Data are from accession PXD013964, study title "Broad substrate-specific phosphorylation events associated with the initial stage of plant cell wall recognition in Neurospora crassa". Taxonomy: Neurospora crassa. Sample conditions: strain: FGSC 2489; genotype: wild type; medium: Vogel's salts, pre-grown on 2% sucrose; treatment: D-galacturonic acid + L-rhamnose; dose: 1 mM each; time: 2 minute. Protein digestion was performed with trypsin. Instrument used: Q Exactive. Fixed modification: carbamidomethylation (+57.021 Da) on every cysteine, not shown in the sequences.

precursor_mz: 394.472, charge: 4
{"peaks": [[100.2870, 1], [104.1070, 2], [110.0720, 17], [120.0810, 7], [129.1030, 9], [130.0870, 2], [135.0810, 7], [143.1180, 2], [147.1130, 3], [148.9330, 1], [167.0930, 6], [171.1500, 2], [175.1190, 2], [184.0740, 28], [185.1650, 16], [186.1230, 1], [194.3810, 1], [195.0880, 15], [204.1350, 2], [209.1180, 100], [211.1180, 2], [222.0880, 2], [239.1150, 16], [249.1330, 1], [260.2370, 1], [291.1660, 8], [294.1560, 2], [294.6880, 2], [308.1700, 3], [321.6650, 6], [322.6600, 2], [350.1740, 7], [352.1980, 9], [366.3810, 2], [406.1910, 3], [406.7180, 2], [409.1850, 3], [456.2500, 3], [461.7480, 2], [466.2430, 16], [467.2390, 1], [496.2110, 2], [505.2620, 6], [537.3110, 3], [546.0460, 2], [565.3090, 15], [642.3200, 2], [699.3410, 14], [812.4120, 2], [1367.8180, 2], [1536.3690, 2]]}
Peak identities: 147.11 is y1; 204.14 is y2; 291.17 is y3; 406.19 is y4; 505.26 is y5; 642.32 is y6; 321.67 is y6++; 699.34 is y7; 350.17 is y7++; 406.72 is y8++; 456.25 is y9++; 239.12 is b2; 352.20 is b3; 466.24 is b4; 565.31 is b5; 129.10 is y1-H2O; 130.09 is y1-NH3; 186.12 is y2-H2O; 195.09 is y4-NH3++; 211.12 is a2; 537.31 is a5; 294.16 is int GHV; 308.17 is int IGH; 409.19 is int GHVD; 110.07 is imm H
First choice: THINVVVIGHVDSGK
Est. probability: 0.99
Molecular formula: C69H115N21O21
Intensity explained: 46%
Bonds covered: 13 of 14
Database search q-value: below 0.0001
Protein: Elongation factor 1-alpha (tef-1, Q01372)
Protein's organism: Neurospora crassa
Measured neutral mass: 1573.859 Da
Order not shown by the fragments: T1-H2